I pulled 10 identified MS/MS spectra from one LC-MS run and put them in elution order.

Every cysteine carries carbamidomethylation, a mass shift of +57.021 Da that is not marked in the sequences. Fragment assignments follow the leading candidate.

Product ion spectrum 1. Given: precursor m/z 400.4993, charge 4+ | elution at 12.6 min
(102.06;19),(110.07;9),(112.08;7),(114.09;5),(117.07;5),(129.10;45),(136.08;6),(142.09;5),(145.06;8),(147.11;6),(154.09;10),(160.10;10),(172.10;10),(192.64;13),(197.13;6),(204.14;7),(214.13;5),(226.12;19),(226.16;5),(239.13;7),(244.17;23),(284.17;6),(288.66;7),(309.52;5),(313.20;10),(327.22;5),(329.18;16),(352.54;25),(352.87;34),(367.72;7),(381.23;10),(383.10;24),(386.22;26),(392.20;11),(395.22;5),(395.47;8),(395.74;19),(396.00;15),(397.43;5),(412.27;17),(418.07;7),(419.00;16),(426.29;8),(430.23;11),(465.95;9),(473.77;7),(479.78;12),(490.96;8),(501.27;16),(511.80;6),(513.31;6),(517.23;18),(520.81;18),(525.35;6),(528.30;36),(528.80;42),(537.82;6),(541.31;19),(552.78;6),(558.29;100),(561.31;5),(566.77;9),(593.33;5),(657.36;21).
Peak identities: 102.06: imm(E); 129.10: y1-H2O; 147.11: y1; 204.14: y2; 288.66: y5^2; 327.22: b3; 396.00: prec-H2O^4; 426.29: b4; 465.95: b12^3; 473.77: y8^2; 525.35: b5; 537.82: y9^2
Assignment: RAVVVKKIETRDGK
Est. probability: 0.99
Other contenders: none

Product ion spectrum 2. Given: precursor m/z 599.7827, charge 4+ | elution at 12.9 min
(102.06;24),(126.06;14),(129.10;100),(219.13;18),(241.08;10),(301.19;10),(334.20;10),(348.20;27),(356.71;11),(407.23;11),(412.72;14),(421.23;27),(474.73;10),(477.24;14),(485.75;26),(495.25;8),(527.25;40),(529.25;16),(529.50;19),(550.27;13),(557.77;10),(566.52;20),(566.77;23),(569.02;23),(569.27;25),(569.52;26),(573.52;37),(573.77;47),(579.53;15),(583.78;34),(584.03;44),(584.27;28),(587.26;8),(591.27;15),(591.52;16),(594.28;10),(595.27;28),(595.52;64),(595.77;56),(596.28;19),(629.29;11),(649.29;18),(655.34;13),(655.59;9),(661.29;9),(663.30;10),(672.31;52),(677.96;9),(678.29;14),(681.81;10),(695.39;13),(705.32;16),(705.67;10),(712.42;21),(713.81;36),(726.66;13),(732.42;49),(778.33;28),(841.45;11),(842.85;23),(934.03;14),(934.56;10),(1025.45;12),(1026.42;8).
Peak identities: 102.06: imm(E); 219.13: y2; 348.20: b6-NH3^2; 356.71: b6^2; 412.72: b7-NH3^2; 421.23: b7^2; 477.24: y4-NH3; 485.75: b8^2; 495.25: y9-CH4SO^2; 527.25: y9^2; 550.27: b9^2; 583.78: prec-CH4SO^4; 584.03: prec-CH4SO^4 M+1; 595.52: prec-NH3^4; 595.77: prec-NH3^4 M+1; 649.29: y11^2; 663.30: b11-H2O^2; 672.31: b11^2; 681.81: y12-CH4SO^2; 695.39: b6-NH3; 712.42: b6; 713.81: y12^2; 726.66: b18^3; 778.33: y13^2; 841.45: b7; 842.85: y14^2; 1025.45: b17^2
Assignment: KRLEGQEEEEDNRDSSM(+15.99)KLS
Est. probability: 0.90
Other contenders: none

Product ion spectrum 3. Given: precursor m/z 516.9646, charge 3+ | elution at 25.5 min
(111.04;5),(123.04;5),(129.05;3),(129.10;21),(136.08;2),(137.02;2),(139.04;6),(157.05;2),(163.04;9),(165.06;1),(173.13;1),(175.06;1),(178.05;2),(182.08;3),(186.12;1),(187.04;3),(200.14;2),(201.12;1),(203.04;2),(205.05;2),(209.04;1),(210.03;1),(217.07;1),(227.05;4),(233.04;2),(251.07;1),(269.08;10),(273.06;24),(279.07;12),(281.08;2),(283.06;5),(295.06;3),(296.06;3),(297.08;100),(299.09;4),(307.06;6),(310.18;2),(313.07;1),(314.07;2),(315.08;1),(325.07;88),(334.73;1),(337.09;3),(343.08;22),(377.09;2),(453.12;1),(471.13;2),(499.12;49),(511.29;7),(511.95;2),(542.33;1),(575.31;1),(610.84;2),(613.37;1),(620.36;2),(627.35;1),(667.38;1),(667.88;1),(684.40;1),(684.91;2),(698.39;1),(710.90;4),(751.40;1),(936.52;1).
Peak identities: 136.08: imm(Y); 182.08: y1; 310.18: y2; 511.29: prec-NH3^3; 542.33: b6; 610.84: y12^2; 613.37: b7; 620.36: b13^2; 667.38: y13^2; 667.88: y13^2 M+1; 684.40: b14^2; 684.91: b14^2 M+1; 710.90: y14^2; 751.40: y6; 936.52: y8
Assignment: KSLAAAAGKQELAKY
Est. probability: 0.90
Other contenders: none

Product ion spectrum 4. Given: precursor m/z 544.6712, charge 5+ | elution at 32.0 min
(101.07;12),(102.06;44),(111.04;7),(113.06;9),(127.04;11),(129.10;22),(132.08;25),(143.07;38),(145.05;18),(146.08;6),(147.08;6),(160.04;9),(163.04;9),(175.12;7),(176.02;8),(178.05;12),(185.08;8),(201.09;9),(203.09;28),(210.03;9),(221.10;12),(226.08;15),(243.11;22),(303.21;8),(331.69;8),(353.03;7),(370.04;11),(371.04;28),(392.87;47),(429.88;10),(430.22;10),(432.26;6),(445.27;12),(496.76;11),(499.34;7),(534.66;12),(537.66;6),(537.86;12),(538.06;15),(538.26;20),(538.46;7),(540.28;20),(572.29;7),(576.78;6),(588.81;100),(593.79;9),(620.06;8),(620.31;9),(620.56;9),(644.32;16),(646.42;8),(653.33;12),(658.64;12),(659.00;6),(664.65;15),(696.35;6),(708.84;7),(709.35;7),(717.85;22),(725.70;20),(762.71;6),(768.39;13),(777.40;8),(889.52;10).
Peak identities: 101.07: imm(Q); 102.06: imm(E); 175.12: y1; 226.08: b2-NH3; 243.11: b2; 303.21: y2; 331.69: y5^2; 392.87: y10^3; 432.26: y3; 496.76: y8^2; 540.28: y9^2; 588.81: y10^2; 593.79: b11^2; 644.32: y11-H2O^2; 653.33: y11^2; 708.84: y12-H2O^2; 709.35: y12-H2O^2 M+1; 717.85: y12^2; 725.70: y19^3; 768.39: y20^3; 777.40: y6
Assignment: NQSSQAELKEAVEEPSSKDVMEKR
Est. probability: 0.99
Other contenders: none

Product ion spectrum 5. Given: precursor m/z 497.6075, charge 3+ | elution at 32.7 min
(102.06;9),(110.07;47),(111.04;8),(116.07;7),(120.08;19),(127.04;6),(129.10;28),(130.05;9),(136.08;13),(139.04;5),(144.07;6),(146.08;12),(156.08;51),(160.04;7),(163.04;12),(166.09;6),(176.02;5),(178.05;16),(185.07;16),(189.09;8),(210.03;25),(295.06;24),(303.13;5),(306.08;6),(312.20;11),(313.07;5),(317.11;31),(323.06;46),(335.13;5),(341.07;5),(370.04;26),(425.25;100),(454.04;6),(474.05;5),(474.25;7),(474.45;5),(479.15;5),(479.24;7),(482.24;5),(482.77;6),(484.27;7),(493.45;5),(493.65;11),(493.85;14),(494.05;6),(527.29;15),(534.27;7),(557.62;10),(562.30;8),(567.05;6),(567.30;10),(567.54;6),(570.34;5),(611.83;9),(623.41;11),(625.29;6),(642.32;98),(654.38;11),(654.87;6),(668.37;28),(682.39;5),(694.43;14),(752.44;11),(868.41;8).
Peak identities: 102.06: imm(E); 110.07: imm(H); 156.08: y1; 312.20: y5^2; 425.25: y7^2; 474.25: y8-NH3^2; 482.77: y8^2; 527.29: b5; 562.30: b10^2; 611.83: b11^2; 623.41: y5; 625.29: b6-NH3; 642.32: b6; 668.37: b12^2; 694.43: int(PEVRVL); 752.44: y6; 868.41: b8
Assignment: RLAADDPEVRVLH
Est. probability: 0.99
Other contenders: none

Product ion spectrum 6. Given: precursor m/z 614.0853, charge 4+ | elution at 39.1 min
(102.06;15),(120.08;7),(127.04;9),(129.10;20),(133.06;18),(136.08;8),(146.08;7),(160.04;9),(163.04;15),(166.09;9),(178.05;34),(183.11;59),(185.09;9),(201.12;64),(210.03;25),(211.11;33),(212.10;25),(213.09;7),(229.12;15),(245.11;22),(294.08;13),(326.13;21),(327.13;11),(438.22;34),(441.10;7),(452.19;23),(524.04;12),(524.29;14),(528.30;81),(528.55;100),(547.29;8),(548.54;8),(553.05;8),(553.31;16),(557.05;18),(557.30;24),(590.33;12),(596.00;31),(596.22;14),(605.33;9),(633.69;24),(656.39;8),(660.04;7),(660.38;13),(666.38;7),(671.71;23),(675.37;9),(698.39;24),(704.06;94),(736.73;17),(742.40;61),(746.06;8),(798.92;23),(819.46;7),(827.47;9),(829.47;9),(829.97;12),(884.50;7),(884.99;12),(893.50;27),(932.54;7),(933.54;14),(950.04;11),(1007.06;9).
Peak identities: 102.06: a1; 133.06: y1; 201.12: a2; 211.11: b2-H2O; 229.12: b2; 326.13: b3-H2O; 327.13: int(DPN); 528.30: y18^4; 528.55: y18^4 M+1; 553.31: y14^3; 557.05: y19^4; 557.30: y19^4 M+1; 596.00: y15^3; 633.69: y16^3; 671.71: y17^3; 704.06: y18^3; 736.73: b19^3; 742.40: y19^3; 827.47: y7-H2O; 829.47: y14^2; 829.97: y14^2 M+1; 884.99: y15-NH3^2; 893.50: y15^2; 950.04: y16^2; 1007.06: y17^2
Assignment: EVDPNIQAVRTQEKEQIKTLN
Est. probability: 0.90
Other contenders: none

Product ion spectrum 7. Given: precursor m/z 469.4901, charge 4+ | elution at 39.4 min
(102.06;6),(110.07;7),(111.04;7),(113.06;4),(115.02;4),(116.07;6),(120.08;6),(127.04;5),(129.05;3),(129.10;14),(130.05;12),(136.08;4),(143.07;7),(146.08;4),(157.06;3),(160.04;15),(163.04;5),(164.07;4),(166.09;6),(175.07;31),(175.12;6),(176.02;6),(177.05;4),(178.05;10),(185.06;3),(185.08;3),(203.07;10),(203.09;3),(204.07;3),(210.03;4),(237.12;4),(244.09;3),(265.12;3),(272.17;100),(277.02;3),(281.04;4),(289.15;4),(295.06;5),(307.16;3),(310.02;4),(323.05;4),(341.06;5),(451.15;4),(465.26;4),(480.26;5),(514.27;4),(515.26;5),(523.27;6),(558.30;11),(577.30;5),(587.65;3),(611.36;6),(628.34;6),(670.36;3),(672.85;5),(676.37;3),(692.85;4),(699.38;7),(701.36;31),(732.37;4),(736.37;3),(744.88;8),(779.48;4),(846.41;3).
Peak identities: 102.06: imm(E); 120.08: imm(F); 175.07: a2; 175.12: y1; 185.06: b2-H2O; 203.07: b2; 244.09: int(EN); 272.17: y2; 515.26: y4; 558.30: y14^3; 628.34: y5; 699.38: y6; 744.88: b13^2
Assignment: DSGFREIENKAIQDPR
Est. probability: 0.90
Other contenders: none

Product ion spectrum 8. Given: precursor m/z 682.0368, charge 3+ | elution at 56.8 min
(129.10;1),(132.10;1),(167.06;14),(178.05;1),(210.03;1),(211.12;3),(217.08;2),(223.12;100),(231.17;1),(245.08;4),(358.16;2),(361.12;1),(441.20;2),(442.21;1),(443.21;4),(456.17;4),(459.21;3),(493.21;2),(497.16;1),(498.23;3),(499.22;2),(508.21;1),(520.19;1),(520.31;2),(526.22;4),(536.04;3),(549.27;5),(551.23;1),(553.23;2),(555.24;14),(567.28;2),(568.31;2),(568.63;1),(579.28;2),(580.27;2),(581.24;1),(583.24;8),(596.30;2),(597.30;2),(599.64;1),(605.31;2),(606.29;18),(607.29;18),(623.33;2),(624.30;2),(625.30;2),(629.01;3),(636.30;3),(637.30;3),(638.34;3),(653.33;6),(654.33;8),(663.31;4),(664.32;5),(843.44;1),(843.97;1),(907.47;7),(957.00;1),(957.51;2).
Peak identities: 132.10: y1; 217.08: a2; 231.17: y2; 245.08: b2; 358.16: b3; 843.44: b15^2; 843.97: y15^2; 907.47: b16^2; 957.00: b17^2
Assignment: DELASTKQKLEKAENQVL
Est. probability: 0.90
Other contenders: none

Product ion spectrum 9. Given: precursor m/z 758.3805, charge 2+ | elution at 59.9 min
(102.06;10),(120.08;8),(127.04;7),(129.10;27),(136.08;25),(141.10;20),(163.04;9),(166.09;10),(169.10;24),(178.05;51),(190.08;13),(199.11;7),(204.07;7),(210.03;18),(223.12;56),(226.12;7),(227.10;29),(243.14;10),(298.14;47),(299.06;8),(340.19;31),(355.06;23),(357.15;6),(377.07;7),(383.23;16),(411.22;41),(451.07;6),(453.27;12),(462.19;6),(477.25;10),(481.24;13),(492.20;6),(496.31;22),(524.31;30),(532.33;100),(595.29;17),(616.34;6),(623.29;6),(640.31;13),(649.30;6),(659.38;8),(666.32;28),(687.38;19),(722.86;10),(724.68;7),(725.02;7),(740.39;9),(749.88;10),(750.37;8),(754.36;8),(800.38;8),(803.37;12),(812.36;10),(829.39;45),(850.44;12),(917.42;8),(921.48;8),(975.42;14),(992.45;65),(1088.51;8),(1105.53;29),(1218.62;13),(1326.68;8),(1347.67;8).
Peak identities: 102.06: imm(E); 136.08: imm(Y); 141.10: a2; 169.10: b2; 190.08: y2; 199.11: int(PE-CO); 227.10: int(PE); 298.14: b3; 340.19: int(PEL); 383.23: a4; 411.22: b4; 453.27: int(PELL); 477.25: int(YANK); 481.24: y4; 496.31: a5; 524.31: b5; 595.29: y5; 616.34: int(PELLY); 649.30: y6-NH3; 659.38: a6; 666.32: y6; 687.38: b6; 722.86: y12^2; 812.36: y7-NH3; 829.39: y7; 850.44: b7; 921.48: b8; 975.42: y8-NH3; 992.45: y8; 1088.51: y9-NH3; 1105.53: y9; 1218.62: y10; 1326.68: b11; 1347.67: y11
Assignment: APELLYYANKYNG
Est. probability: 0.99
Other contenders: none

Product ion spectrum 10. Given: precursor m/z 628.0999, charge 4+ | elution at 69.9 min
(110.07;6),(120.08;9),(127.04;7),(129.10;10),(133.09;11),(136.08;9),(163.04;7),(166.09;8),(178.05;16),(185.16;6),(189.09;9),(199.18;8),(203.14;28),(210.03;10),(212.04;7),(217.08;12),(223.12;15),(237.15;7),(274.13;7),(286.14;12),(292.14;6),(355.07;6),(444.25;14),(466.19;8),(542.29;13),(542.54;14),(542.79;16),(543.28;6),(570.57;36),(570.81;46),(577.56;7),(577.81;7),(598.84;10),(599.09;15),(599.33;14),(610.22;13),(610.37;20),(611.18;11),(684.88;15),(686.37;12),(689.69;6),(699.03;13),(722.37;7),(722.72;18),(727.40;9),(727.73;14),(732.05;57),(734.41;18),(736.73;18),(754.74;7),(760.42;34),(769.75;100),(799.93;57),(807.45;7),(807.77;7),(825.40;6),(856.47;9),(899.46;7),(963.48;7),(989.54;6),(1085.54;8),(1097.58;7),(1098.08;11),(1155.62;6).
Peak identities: 110.07: imm(H); 120.08: imm(F); 189.09: a2; 203.14: y2; 217.08: b2; 286.14: int(DLG); 542.79: b9^2; 599.33: b10^2; 699.03: b18^3; 727.40: y19^3; 727.73: y19^3 M+1; 732.05: b19^3; 769.75: b20^3; 807.45: b21^3; 825.40: b14^2; 1097.58: b19^2; 1098.08: b19^2 M+1
Assignment: SEIAHRFKDLGEEHFKGLVLIA
Est. probability: 0.90
Other contenders: none

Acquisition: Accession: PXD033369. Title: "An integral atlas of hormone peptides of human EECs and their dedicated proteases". Organism(s): Homo sapiens. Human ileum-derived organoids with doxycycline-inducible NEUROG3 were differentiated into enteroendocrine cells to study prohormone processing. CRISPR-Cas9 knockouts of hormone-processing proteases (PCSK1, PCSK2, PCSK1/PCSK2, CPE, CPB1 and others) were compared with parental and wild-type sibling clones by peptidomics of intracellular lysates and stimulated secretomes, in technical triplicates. Sample details: genotype: CPE knockout. Digestion: none; peptides measured without protease treatment. Instrument for these spectra: Orbitrap Exploris 480.